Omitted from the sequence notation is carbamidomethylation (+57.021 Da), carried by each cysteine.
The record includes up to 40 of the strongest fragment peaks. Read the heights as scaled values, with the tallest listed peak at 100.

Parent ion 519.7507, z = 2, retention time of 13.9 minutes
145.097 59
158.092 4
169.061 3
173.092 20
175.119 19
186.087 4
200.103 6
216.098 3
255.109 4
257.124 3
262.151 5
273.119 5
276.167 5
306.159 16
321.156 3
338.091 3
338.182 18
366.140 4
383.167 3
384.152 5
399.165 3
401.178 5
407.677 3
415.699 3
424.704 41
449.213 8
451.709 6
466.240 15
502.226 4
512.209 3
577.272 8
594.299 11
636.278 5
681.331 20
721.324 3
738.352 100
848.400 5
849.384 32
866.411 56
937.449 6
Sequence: TAQGSQQYR [very strong]
Mods: none
Chemical formula: C42H67N15O16
Theoretical neutral mass: 1037.4890 Da
Error: -2.1 ppm
Bonds covered: 8 of 8
Protein match: Tubulin beta-1 chain (TUBB1, Q9H4B7)
Measured neutral mass: 1037.487 Da
Order not fixed by the main ion series: none
Ion assignments: 175.119 (y1), 338.182 (y2), 466.240 (y3), 594.299 (y4), 681.331 (y5), 738.352 (y6), 866.411 (y7), 937.449 (y8), 173.092 (b2), 158.092 (y1-NH3), 321.156 (y2-NH3), 449.213 (y3-NH3), 577.272 (y4-NH3), 721.324 (y6-NH3), 848.400 (y7-H2O), 849.384 (y7-NH3), 424.704 (y7-H2O++), 145.097 (a2), 186.087 (internal-QG), 200.103 (internal-AQ), 216.098 (internal-SQ), 255.109 (internal-QGS-H2O), 257.124 (internal-QQ), 273.119 (internal-QGS), 401.178 (internal-QGSQ)

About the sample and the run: This sample is of Homo sapiens origin. The sample: clinical group: histologically normal; time: adult; material: platelets; extract: SDS-PAGE gel protein fractionation; method: gel fractionation, LTQ Orbitrap Elite; fraction: 16. Fragmentation by HCD.